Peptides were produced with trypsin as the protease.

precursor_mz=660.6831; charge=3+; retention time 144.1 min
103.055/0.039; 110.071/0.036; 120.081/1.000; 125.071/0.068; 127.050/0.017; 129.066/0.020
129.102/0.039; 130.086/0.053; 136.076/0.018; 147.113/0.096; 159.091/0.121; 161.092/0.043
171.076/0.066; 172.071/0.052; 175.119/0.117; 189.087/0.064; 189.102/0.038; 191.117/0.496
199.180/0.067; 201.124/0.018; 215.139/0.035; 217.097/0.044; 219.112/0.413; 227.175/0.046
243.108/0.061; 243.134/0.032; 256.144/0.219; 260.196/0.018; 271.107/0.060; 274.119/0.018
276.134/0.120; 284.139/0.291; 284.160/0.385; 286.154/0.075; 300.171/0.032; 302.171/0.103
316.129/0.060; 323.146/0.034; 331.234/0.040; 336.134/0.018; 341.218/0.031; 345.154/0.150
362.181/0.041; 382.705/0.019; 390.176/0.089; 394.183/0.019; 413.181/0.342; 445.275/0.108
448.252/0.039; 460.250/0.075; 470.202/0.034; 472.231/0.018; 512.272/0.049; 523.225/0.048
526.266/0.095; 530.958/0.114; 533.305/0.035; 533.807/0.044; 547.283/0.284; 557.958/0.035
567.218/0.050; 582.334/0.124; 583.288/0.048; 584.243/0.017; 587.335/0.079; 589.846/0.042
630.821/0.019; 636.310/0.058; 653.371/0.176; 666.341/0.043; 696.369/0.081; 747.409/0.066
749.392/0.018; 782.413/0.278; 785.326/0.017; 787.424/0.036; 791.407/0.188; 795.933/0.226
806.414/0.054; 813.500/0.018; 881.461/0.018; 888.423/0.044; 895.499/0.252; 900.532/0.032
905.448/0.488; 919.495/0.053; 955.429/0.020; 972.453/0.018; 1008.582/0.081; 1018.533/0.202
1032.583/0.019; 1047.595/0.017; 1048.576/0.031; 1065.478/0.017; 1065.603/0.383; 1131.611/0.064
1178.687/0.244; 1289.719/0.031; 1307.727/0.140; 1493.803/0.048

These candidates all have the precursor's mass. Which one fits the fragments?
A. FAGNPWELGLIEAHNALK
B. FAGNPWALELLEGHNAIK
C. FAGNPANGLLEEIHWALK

The answer is A.

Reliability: 99%
Ions assigned: 147.11 y1 +K | 260.20 y2 +L | 331.23 y3 +A | 445.28 y4 +N | 582.33 y5 +H | 653.37 y6 +A | 782.41 y7 +E | 895.50 y8 +I | 448.25 y8(2+) | 1008.58 y9 +L | 1065.60 y10 +G | 533.31 y10(2+) | 1178.69 y11 +L | 589.85 y11(2+) | 1307.73 y12 +E | 1493.80 y13 +W | 747.41 y13(2+) | 795.93 y14(2+) +P | 881.46 y16(2+) +GN | 219.11 b2 +FA | 276.13 b3 +G | 390.18 b4 +N | 972.45 b9 | 129.10 y1-H2O | 130.09 y1-NH3 | 382.71 y7-H2O(2+) | 1047.60 y10-H2O | 1048.58 y10-NH3 | 1289.72 y12-H2O | 787.42 y14-NH3(2+) | 470.20 b5-NH3 | 785.33 b7-NH3 | 955.43 b9-NH3 | 191.12 a2 | 362.18 a4 | 129.07 internal AG | 172.07 internal GN | 199.18 internal LI-CO | 215.14 internal EL-CO | 227.18 internal LI | 243.11 internal AGN | 243.13 internal EL | 256.14 internal PW-CO | 284.14 internal PW | 316.13 internal WE | 323.15 internal AHN | 394.18 internal AHNA | 413.18 internal PWE | 526.27 internal PWEL | 583.29 internal PWELG | 696.37 internal PWELGL | 110.07 H immonium | 120.08 F immonium | 159.09 W immonium | 533.81 y10(2+) 13C